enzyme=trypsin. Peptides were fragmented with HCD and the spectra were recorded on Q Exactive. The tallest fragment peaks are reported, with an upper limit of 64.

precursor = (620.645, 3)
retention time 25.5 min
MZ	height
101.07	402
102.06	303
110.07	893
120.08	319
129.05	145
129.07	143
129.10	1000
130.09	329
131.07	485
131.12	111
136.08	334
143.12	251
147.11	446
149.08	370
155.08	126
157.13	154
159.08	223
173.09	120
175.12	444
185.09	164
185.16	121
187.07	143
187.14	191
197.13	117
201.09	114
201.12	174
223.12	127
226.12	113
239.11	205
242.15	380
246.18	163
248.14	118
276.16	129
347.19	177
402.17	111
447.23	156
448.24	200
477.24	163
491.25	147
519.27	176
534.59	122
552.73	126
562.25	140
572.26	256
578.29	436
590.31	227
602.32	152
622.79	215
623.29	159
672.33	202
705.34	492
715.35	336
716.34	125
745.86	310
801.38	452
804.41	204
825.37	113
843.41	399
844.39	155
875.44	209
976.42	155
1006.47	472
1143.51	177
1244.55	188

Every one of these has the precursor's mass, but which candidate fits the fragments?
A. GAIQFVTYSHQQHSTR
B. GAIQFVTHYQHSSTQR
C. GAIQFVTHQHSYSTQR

Answer: B

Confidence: 99%
Assigned peaks:
175.12 → y1 +R
491.25 → y4 +STQ
578.29 → y5 +S
715.35 → y6 +H
843.41 → y7 +Q
1006.47 → y8 +Y
1143.51 → y9 +H
572.26 → y9++
1244.55 → y10 +T
622.79 → y10++
672.33 → y11++ +V
745.86 → y12++ +F
129.07 → b2 +GA
242.15 → b3 +I
801.38 → y13-NH3++
101.07 → a2
201.12 → internal-VT
239.11 → internal-TH
110.07 → imm H
120.08 → imm F
136.08 → imm Y